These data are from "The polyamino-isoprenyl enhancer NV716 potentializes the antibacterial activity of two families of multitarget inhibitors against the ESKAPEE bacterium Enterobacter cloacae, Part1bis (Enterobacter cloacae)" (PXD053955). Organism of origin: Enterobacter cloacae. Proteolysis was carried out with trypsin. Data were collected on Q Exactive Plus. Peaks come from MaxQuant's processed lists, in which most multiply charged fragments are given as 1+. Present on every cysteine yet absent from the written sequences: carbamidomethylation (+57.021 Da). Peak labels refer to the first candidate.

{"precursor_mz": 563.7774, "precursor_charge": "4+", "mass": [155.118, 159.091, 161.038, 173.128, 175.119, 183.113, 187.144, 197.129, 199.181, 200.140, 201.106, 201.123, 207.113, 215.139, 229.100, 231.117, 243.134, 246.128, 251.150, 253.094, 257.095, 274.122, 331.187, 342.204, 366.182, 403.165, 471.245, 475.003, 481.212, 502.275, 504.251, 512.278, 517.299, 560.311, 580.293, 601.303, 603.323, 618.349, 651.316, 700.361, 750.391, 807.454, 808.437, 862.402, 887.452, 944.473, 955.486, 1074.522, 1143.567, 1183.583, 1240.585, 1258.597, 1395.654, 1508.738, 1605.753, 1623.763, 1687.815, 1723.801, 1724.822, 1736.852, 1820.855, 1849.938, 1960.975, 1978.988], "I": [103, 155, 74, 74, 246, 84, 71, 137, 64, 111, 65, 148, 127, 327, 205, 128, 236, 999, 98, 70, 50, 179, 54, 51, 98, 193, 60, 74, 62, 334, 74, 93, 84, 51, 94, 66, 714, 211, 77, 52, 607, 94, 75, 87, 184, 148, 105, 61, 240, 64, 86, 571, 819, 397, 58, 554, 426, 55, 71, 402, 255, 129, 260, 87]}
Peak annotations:
- 246.128: a2
- 1395.654: y13
- 603.323: y6
- 750.391: y7
- 1258.597: y12
- 1623.763: y15
- 1736.852: y16
- 1508.738: y14
- 502.275: y5
- 215.139: internal LE-CO
- 1960.975: y18-H2O
- 175.119: y1
- 1143.567: y11
- 243.134: internal LE
- 403.165: b3
- 887.452: y8
- 274.122: b2
- 944.473: y9
- 1849.938: y17
- 251.150: internal LH
- 1978.988: y18
- 1240.585: y12-H2O
- 253.094: internal HD
- 471.245: internal ELLD
- 1605.753: y15-H2O
- 342.204: internal LLD
Peptide candidates:
1) CLELLDLHDAQGHFTGAQAR, 99%
Calculated mass: 2251.0804 Da | Share of listed intensity explained: 67% | Backbone bonds with an ion: 14 of 19 | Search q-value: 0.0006 | Protein match: 2-oxoadipate dioxygenase/decarboxylase (HWQ14_16700, A0A7H8UGZ8) | Observed mass: 2251.080 Da